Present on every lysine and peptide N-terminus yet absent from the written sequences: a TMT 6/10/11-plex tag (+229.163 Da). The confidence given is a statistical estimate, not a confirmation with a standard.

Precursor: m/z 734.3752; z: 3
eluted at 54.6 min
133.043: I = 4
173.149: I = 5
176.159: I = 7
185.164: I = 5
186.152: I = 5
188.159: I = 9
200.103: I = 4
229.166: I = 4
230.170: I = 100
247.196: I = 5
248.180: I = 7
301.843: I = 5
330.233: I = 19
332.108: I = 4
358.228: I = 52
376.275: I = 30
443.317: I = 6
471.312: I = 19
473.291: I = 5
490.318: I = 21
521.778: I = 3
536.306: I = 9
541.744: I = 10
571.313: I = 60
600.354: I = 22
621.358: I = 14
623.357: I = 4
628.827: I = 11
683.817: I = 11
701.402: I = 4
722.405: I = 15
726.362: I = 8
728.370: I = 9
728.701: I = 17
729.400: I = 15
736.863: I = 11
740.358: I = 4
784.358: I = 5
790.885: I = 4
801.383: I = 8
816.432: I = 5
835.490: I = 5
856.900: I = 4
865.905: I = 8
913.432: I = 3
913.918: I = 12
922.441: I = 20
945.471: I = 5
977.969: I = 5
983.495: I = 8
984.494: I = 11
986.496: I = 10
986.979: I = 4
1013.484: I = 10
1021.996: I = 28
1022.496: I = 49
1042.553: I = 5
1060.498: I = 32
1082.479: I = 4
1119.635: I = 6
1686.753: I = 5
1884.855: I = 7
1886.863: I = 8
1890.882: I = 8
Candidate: none found
Measured neutral mass: 2200.104 Da

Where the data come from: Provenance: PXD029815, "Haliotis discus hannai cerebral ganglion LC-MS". Sample origin: Haliotis discus hannai. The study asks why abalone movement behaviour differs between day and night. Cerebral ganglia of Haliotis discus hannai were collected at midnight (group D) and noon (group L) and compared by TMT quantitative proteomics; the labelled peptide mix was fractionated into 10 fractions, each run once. Recorded for this sample: run type: fraction series; material: cerebral ganglion; time of day: 00:00 (group D) and 12:00 (group L) mixed in TMT set. Proteolysis: trypsin. Setup: LTQ FT, HCD.